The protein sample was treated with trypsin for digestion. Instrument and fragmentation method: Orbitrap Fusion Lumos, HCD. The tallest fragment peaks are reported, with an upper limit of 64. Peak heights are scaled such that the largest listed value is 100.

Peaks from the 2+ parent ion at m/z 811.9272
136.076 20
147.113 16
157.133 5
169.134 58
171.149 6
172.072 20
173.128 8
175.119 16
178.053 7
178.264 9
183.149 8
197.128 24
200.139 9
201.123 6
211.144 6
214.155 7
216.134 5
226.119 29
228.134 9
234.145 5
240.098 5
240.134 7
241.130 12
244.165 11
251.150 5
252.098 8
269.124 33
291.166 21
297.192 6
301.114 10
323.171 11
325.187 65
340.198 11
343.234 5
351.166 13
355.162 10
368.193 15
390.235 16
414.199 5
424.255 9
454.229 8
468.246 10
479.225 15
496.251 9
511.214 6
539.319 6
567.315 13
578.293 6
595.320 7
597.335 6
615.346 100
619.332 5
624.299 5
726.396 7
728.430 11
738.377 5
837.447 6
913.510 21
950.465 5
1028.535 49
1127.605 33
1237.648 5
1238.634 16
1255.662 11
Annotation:
y1: 147.113
y2: 234.145
y3: 291.166
y4: 390.235
y6: 615.346
y7: 728.430
y9: 913.510
y10: 1028.535
y11: 1127.605
y12: 1255.662
y14 2+: 726.396
b2: 172.072
b3: 269.124
b4: 368.193
b5: 496.251
b6: 595.320
y2-H2O: 216.134
y6-H2O: 597.335
y12-H2O: 1237.648
y12-NH3: 1238.634
y12-H2O 2+: 619.332
b3-NH3: 252.098
b4-NH3: 351.166
b5-NH3: 479.225
b6-NH3: 578.293
a3: 241.130
a4: 340.198
internal PV-CO: 169.134
internal LP-CO: 183.149
internal PV: 197.128
internal VQ-CO: 200.139
internal LP: 211.144
internal PQ: 226.119
internal VQ: 228.134
internal N[Deamidated]GQ: 301.114
internal PVQ: 325.187
internal N[Deamidated]GQL: 414.199
internal PVQV: 424.255
Sequence: GNPVQVN[Deamidated]GQLPQVGSK [very strong, 99%]
Formula: C69H115N21O24
Theoretical neutral mass: 1621.8424 Da
Explained intensity: 77%
Bond coverage: 12 of 15
Precursor neutral mass: 1621.840 Da